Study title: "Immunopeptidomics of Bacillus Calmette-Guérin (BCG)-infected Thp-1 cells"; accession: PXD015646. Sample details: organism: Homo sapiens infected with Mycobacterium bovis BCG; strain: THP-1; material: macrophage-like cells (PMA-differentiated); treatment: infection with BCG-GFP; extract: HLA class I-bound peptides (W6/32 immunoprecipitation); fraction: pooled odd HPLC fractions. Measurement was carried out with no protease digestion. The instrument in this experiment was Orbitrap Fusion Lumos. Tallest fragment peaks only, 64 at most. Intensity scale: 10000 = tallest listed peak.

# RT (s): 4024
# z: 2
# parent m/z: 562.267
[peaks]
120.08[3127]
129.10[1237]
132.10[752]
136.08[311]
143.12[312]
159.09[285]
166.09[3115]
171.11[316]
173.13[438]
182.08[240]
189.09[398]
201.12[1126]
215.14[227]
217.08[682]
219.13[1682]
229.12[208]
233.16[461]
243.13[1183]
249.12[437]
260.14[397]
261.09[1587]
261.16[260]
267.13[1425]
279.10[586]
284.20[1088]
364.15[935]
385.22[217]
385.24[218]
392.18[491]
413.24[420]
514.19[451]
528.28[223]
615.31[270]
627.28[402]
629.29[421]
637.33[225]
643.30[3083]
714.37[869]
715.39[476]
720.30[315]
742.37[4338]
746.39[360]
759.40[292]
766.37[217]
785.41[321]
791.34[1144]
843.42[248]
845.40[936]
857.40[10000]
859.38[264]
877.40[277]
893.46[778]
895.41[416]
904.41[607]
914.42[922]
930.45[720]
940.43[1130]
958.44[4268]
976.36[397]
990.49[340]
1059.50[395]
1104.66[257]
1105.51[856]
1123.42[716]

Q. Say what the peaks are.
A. 166.09 = y1 | 267.13 = y2 | 895.41 = y7 | 229.12 = b2 | 385.22 = b3 | 643.30 = b5 | 742.37 = b6 | 857.40 = b7 | 958.44 = b8 | 249.12 = y2-H2O | 364.15 = y3-H2O | 877.40 = y7-H2O | 990.49 = y8-H2O | 940.43 = b8-H2O | 201.12 = a2 | 615.31 = a5 | 714.37 = a6 | 930.45 = a8 | 189.09 = internal DT-CO | 217.08 = internal DT | 528.28 = internal IREE | 120.08 = immonium F

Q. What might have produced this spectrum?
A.
- DIREEVDTF - 99%